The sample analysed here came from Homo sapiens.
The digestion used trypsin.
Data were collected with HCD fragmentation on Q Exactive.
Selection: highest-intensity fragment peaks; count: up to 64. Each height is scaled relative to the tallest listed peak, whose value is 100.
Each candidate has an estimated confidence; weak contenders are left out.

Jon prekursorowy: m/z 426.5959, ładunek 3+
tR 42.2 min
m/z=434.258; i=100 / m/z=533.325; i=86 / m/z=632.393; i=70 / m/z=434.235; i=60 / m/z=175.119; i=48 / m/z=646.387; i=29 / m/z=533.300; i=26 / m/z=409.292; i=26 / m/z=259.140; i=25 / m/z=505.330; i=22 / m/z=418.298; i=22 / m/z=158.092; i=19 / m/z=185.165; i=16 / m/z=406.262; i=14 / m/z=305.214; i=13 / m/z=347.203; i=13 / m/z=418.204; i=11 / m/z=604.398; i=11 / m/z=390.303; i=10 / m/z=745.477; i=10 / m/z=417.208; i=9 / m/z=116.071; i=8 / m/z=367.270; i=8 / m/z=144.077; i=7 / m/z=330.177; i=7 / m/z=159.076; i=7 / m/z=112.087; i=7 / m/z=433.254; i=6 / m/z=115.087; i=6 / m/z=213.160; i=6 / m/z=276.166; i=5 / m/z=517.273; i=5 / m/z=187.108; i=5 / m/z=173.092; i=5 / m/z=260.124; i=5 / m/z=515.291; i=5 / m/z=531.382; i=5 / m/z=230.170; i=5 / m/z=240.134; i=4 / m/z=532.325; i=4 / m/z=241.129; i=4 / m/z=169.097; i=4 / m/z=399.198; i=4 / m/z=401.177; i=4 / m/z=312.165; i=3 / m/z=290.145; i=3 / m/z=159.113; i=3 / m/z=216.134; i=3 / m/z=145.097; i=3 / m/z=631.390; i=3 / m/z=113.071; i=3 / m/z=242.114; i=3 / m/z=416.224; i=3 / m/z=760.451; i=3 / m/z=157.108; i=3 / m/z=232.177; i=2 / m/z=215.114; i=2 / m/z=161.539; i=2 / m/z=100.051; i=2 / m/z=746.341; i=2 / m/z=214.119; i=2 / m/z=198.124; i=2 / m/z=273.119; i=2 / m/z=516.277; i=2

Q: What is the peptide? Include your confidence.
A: (+304.21)-EVVIVSATR
Probability: 0.99

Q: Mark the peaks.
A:
mz,ion
175.119,y1
276.166,y2
347.203,y3
434.235,y4
533.300,y5
646.387,y6
216.134,y6 3+
434.258,b1
533.325,b2
632.393,b3
745.477,b4
157.108,y1-H2O
158.092,y1-NH3
259.140,y2-NH3
330.177,y3-NH3
416.224,y4-H2O
417.208,y4-NH3
515.291,y5-H2O
516.277,y5-NH3
406.262,a1
505.330,a2
604.398,a3
145.097,internal AT-CO
159.076,internal SA
159.113,internal VS-CO
169.097,internal VS-H2O
173.092,internal AT
185.165,internal VI-CO
187.108,internal VS
213.160,internal VI
242.114,internal SAT-H2O
260.124,internal SAT
112.087,imm R-NH3
305.214,cleaved tag